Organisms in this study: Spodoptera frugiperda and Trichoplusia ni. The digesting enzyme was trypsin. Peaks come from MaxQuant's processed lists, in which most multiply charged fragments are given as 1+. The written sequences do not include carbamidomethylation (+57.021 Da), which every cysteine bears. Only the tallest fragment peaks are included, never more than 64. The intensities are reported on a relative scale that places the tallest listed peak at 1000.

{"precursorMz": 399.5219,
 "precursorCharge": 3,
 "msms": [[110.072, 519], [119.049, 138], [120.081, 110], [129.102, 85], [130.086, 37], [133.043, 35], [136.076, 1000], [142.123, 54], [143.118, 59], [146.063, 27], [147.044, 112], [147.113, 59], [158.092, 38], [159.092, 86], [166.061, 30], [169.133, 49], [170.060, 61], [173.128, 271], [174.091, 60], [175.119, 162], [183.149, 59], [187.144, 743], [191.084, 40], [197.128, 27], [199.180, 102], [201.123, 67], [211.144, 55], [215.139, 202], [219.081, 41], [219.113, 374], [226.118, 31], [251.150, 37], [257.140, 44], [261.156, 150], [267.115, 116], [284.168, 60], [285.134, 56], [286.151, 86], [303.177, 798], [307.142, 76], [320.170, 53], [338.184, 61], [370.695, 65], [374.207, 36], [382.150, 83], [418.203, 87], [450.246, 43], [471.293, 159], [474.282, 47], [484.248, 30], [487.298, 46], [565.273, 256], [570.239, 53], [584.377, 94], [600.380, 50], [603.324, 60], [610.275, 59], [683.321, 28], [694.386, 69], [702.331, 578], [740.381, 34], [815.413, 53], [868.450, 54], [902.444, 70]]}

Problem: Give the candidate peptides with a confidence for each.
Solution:
1. YMSIHFDQR (confidence 99%)

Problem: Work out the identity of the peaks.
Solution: 110.072 (imm(H)) | 120.081 (imm(F)) | 136.076 (imm(Y)) | 158.092 (y_1-NH3) | 173.128 (int. SI-CO) | 175.119 (y_1) | 191.084 (int. MS-CO) | 201.123 (int. SI) | 219.081 (int. MS) | 251.150 (int. IH) | 257.140 (int. HF-CO) | 267.115 (a_2) | 285.134 (int. HF) | 286.151 (y_2-NH3) | 303.177 (y_2) | 320.170 (int. SIH-H2O) | 338.184 (int. SIH) | 418.203 (y_3) | 565.273 (y_4) | 702.331 (y_5) | 815.413 (y_6) | 902.444 (y_7)

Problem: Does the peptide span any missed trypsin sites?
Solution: It has none.